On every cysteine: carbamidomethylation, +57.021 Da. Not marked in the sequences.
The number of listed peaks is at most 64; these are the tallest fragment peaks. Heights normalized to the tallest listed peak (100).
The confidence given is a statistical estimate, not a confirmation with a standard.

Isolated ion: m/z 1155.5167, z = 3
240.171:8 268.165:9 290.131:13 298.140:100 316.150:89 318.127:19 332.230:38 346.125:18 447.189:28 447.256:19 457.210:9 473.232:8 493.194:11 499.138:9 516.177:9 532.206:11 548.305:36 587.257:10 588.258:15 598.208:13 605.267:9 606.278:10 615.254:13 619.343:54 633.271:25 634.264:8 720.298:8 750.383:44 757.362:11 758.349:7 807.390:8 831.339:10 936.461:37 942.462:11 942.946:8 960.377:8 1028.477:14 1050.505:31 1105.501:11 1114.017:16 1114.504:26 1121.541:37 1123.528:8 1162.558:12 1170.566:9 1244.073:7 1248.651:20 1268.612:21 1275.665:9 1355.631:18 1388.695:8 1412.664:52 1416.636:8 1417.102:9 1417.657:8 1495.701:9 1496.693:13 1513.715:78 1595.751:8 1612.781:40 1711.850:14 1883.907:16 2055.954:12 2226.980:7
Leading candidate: DSIMWSEEFLGNGN[Deamidated]GDVVTGSFANWMATDGKK
P(correct): 0.95
Modifications: deamidation on N14; Formula: C151H222N38O52S2; Calculated monoisotopic mass: 3463.5337 Da; Error: -1.6 ppm; Share of listed intensity explained: 80%; Backbone bonds with an ion: 22 of 31; From protein: Tyrosinase copper-binding domain-containing protein (M513_03173, A0A085N949); Species: Trichuris suis; Precursor neutral mass: 3463.528 Da; Residues the ladder does not order: D1-I3, F9-L10, G11-N12, G13-N14, G15-D16, G30-K32
Explained peaks: {"298.14": "b3-18", "316.15": "b3", "1513.72": "y14", "619.34": "y6", "1412.66": "y13", "750.38": "y7", "1612.78": "y15", "332.23": "y3", "1121.54": "y10", "936.46": "y8", "548.31": "y5", "1050.51": "y9", "447.19": "b4", "633.27": "b5", "1268.61": "y11", "318.13": "int MW", "447.26": "y4", "346.13": "int SEE", "1355.63": "y12", "1883.91": "y18", "1114.02": "y22^2", "1711.85": "y16", "1028.48": "y20^2", "1496.69": "y14-17", "290.13": "int MW-28", "615.25": "b5-18", "2055.95": "y20", "1105.50": "y22-17^2", "942.46": "y18^2", "532.21": "int WSEE", "757.36": "y14^2", "493.19": "int SEEF", "831.34": "b7-18", "1495.70": "y14-18", "960.38": "b8-18", "720.30": "b6", "1416.64": "y27^2", "1595.75": "y15-17", "1244.07": "y24^2"}

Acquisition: Species of origin: Trichuris suis. Proteolytic enzyme: trypsin. Tandem mass spectra were obtained on Q Exactive.